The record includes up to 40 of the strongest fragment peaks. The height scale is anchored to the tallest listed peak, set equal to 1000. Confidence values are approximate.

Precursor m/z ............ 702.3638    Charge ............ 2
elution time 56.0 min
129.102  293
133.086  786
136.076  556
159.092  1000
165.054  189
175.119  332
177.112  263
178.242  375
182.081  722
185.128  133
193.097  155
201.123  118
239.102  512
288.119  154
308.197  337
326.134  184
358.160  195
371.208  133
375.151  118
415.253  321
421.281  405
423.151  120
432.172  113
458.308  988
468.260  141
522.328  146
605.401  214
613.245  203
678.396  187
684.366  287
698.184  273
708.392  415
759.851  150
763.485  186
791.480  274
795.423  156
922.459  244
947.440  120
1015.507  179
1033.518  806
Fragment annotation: 182.08 (y1), 239.10 (y2), 326.13 (y3), 613.25 (y6), 1033.52 (y10), 185.13 (b2), 371.21 (b3), 468.26 (b4), 678.40 (b6), 791.48 (b7), 423.15 (y4-H2O), 1015.51 (y10-H2O), 763.49 (a7), 288.12 (internal TAD), 308.20 (internal PPL), 375.15 (internal TADS), 421.28 (internal PPLL), 522.33 (internal PPLLT), 136.08 (imm(Y)), 159.09 (imm(W))
Interpretation: LAWPPLLTADSGY
Confidence: 99%
Modifications: none
Precursor error: -0.2 ppm
Explained intensity: 52%
Cleavages seen: 8 of 12
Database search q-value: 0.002
Precursor neutral mass: 1402.713 Da

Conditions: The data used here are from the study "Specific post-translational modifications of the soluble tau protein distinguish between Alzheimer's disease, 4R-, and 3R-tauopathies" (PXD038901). Material from Homo sapiens was analysed. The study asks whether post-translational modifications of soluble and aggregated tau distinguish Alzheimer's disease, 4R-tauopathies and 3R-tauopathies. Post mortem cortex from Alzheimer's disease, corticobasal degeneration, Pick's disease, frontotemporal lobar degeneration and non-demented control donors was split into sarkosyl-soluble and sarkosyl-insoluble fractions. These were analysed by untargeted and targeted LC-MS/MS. Experimental condition: material: post mortem brain cortex. Protease: trypsin. Mass spectrometer: Orbitrap Fusion Lumos. Fragmentation method: HCD.